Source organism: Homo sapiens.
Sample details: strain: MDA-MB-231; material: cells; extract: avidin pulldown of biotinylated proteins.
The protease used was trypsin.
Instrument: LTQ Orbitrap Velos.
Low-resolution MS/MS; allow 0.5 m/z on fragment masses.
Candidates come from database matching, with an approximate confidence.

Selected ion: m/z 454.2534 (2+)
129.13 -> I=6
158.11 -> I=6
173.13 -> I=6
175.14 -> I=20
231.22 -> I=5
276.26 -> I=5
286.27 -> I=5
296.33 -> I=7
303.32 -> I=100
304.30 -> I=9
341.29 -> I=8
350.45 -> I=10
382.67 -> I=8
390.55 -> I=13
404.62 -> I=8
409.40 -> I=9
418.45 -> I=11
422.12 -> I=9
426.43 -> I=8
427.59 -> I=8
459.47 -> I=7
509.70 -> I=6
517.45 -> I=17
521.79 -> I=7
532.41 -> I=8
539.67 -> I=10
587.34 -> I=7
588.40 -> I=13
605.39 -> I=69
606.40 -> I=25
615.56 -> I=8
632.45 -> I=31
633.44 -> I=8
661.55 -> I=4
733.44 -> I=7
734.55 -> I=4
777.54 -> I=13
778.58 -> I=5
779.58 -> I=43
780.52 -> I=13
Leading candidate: KFDVDKR
Conf.: almost certain, 99%
Competing matches: none close
Monoisotopic mass: 906.4923 Da | Intensity explained: 70% | Backbone bonds with an ion: 6 of 6 | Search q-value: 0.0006 | Source protein: Trinucleotide repeat-containing gene 6B protein (TNRC6B, Q9UPQ9) | Location: 1094-1100 | Species: Homo sapiens
Peak annotations:
175.14,y1
303.32,y2
418.45,y3
517.45,y4
632.45,y5
779.58,y6
390.55,y6^2
276.26,b2
605.39,b5
733.44,b6
158.11,y1-NH3
286.27,y2-NH3
587.34,b5-H2O
588.40,b5-NH3
606.40,b5+i
633.44,y5+i
734.55,b6+i
780.52,y6+i